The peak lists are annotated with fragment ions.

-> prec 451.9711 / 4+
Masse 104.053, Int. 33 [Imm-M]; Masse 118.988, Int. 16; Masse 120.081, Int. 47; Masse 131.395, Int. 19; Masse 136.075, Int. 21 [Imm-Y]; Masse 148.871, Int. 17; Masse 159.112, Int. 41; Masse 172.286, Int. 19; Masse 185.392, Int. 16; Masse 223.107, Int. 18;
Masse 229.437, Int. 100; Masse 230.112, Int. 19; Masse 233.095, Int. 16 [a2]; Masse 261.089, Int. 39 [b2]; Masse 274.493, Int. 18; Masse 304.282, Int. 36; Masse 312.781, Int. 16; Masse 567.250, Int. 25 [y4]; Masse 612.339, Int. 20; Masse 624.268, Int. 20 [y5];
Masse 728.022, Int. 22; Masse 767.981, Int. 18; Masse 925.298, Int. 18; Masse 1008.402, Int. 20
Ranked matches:
#1 MEIDKHSLNIGDYNR - possible, 60%
#2 something unlisted - possible, 40%
Precursor neutral mass: 1803.855 Da

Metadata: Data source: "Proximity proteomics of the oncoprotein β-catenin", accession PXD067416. The sample comes from Homo sapiens. Recorded for this sample: strain: HEK293T; material: cells, streptavidin pull-down of biotinylated proteins; treatment: biotin; dose: 500 µM biotin; time: 0.5 h biotin labelling; medium: DMEM with 10% fetal bovine serum. Proteins were digested with trypsin. Tandem mass spectra were obtained on LTQ Orbitrap Velos by means of HCD fragmentation.